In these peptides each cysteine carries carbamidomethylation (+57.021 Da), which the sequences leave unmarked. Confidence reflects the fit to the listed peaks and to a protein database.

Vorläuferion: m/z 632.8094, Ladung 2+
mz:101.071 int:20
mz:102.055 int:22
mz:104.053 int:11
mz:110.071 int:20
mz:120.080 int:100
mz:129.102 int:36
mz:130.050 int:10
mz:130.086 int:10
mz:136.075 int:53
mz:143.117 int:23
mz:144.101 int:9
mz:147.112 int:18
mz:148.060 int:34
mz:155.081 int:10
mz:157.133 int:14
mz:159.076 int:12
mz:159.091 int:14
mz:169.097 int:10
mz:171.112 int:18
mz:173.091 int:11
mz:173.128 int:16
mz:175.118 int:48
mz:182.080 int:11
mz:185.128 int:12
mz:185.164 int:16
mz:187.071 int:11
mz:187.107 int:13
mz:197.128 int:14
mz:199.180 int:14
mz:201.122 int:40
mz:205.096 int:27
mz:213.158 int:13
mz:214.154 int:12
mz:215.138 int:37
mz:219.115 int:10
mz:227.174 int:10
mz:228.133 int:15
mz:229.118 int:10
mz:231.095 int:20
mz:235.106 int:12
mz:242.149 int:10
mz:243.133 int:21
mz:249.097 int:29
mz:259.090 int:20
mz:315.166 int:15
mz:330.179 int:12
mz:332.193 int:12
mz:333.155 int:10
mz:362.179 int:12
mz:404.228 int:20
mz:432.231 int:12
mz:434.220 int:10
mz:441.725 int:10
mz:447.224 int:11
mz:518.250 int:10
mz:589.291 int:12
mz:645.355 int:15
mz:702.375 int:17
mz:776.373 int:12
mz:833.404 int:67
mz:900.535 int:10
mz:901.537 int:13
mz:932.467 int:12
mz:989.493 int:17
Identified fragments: y1 +R 175.118; y5 645.355; y6 +M 776.373; y8 +VG 932.467; y9 +G 989.493; b2 +FG 205.096; b4 +AG 333.155; b5 +V 432.231; b9 833.404; a5 404.228; AGV internal 228.133; imm. M 104.053; imm. F 120.080; imm. W 159.091
Interpretation: FGAGVGMNVAWR
How sure: 0.90
Modified residues: none
Molecular formula: C57H85N17O14S
Precursor mass error: -11.1 ppm
Intensity explained: 32%
Cleavages seen: 8 of 11
Observed mass: 1263.604 Da

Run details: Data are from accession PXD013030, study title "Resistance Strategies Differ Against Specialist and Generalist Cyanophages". Recorded for this sample: organism: Synechococcus; treatment: cyanophage infection. Protease: trypsin. The spectra come from Q Exactive, and fragmentation was by HCD.